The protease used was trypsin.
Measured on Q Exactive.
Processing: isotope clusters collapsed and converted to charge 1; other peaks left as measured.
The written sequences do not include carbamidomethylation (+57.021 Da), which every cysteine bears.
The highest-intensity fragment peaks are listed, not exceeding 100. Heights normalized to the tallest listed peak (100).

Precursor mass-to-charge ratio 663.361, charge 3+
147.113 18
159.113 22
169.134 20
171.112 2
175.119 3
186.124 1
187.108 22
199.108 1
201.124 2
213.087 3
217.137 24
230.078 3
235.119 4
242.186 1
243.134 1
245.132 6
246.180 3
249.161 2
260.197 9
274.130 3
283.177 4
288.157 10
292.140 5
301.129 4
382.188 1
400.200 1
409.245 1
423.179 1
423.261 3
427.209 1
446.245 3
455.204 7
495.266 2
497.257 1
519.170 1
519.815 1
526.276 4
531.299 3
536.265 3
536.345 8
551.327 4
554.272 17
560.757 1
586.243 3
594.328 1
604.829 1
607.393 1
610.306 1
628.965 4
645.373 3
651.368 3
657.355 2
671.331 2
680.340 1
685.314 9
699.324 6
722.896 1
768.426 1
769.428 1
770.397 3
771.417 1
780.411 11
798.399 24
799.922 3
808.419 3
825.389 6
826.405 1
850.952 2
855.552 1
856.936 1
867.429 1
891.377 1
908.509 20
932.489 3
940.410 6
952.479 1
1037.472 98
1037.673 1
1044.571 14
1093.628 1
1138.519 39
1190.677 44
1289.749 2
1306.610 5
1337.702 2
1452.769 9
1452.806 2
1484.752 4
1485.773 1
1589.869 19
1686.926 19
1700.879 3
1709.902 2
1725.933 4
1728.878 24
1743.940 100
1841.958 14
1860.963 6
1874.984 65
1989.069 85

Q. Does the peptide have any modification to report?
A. No.

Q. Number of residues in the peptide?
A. Peptide length = 17 residues.

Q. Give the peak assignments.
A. {"1743.94": "y_15", "1874.98": "y_16", "1190.68": "y_10", "217.14": "a_2", "1728.88": "b_15", "798.40": "b_7", "908.51": "y_7", "1589.87": "y_13", "1686.93": "y_14", "147.11": "y_1", "1841.96": "b_16", "780.41": "y_6", "260.20": "y_2", "536.35": "y_4", "455.20": "int(GPHY)", "699.32": "b_6", "245.13": "b_2", "292.14": "int(GPH)", "301.13": "int(HY)", "283.18": "int(PGK)", "1725.93": "y_15-H2O", "235.12": "int(PH)", "645.37": "y_11++", "423.26": "y_3", "536.27": "b_5", "651.37": "y_5", "446.25": "y_7-NH3++", "1700.88": "a_15", "770.40": "a_7", "1337.70": "b_12", "657.36": "p-H2O+++", "671.33": "a_6", "1452.81": "y_12", "1289.75": "y_11", "952.48": "b_9", "186.12": "int(GK)", "1093.63": "y_9", "400.20": "int(HYV)", "423.18": "int(MGPH)", "242.19": "y_2-H2O", "604.83": "b_11++"}

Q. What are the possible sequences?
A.
1. IMGPHYVPGKKEDLYLK: 0.99

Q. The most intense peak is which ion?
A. m/z 1743.940 = y_15; the last 15 residues (GPHYVPGKKEDLYLK), charge 1+.